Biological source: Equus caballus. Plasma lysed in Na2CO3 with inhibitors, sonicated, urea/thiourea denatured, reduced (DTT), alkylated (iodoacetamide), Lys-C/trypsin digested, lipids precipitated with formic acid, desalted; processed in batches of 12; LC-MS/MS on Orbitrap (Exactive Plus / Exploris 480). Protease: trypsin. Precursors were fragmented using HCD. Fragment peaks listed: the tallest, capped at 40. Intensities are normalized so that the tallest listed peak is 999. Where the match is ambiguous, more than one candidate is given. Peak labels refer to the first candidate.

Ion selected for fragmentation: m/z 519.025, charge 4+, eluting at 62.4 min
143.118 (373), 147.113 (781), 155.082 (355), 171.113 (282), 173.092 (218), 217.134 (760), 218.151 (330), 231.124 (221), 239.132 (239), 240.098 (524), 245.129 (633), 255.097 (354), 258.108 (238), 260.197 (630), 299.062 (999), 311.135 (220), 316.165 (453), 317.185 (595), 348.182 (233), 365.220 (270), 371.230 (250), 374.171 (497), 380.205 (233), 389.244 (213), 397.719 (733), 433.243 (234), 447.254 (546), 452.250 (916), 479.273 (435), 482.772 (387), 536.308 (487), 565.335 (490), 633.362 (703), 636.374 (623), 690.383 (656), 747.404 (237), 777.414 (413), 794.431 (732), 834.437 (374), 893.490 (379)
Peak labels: 147.11 y(1), 217.13 PF-CO internal, 397.72 b(7)++, 794.43 b(7), 633.36 y(5), 690.38 y(6), 245.13 PF internal, 260.20 y(2), 317.19 y(5)++, 447.25 b(8)++, 374.17 PFE internal, 536.31 y(4), 316.17 PFA internal, 479.27 b(4), 777.41 y(7), 482.77 b(9)++, 834.44 y(8), 143.12 AV-CO internal, 155.08 GP internal, 171.11 AV internal, 371.23 y(3)-H2O, 380.21 b(3), 173.09 AT internal, 389.24 y(3)
Sequence: KHNVPFAVATSSGSGPFELK - 99%
Modifications: none
Intensity explained: 64%
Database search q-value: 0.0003
Protein: Pseudouridine 5'-phosphatase (PUDP, F6Q1R8)
Position in protein: 107-126
Organism: Equus caballus
Observed mass: 2072.071 Da
Order not fixed by the main ion series: K1-N3, P5-A7, T10-S12